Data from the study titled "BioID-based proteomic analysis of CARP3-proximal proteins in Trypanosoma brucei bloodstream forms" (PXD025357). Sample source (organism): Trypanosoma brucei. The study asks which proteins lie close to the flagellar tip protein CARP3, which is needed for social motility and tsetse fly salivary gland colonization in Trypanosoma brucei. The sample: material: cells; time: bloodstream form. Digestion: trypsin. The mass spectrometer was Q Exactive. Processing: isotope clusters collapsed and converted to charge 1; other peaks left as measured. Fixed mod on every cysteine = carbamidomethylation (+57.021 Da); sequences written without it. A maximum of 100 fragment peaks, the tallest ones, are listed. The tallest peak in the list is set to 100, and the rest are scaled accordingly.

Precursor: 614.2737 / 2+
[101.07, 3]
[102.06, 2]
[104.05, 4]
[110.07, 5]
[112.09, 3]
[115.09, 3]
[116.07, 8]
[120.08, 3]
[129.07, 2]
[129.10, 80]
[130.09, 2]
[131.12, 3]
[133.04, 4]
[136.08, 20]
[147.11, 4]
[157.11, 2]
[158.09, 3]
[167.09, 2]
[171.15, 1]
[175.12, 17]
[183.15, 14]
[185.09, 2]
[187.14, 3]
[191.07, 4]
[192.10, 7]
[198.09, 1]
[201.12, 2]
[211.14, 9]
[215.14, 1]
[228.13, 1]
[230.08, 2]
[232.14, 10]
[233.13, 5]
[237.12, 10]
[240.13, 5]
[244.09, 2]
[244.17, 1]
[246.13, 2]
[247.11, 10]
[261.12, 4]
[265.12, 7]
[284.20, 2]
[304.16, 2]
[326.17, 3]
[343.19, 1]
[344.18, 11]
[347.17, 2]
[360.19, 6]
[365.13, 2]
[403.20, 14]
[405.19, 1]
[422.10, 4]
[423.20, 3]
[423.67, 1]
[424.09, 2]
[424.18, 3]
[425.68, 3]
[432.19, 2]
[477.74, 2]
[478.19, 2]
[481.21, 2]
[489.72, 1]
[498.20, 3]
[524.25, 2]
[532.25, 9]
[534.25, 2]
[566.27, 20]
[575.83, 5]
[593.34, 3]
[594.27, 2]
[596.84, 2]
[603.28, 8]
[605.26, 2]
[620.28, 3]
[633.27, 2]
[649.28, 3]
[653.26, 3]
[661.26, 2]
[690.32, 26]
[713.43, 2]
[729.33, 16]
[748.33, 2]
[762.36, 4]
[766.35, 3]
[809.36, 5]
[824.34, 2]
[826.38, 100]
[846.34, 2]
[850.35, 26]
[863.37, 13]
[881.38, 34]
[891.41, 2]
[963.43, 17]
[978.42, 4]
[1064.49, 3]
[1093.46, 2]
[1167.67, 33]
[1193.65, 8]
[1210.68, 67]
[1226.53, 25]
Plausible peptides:
- YTLCSAGQDGR (near certain, 99%)
Modifications: only the fixed ones | Elemental formula: C49H78N16O19S | Error: -1.7 ppm | Bonds covered: 8 of 10 | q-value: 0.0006 | Protein: Uncharacterized protein (Tb03.5L5.770, Q580S1) | Species: Trypanosoma brucei | Precursor neutral mass: 1226.533 Da | Stretches of unproven order: Y1-T2, G7-Q8
Matched peaks:
y(1)	175.12
y(2)	232.14
y(3)	347.17
y(5)	532.25
y(6)	603.28
y(7)	690.32
y(8)	850.35
y(8)^2	425.68
y(9)	963.43
b(2)	265.12
b(8)	881.38
y(1)-H2O	157.11
y(1)-NH3	158.09
b(2)-H2O	247.11
b(3)-H2O	360.19
b(8)-H2O	863.37
a(2)	237.12
imm Q	101.07
imm R-NH3	112.09
imm C(cam)	133.04
imm Y	136.08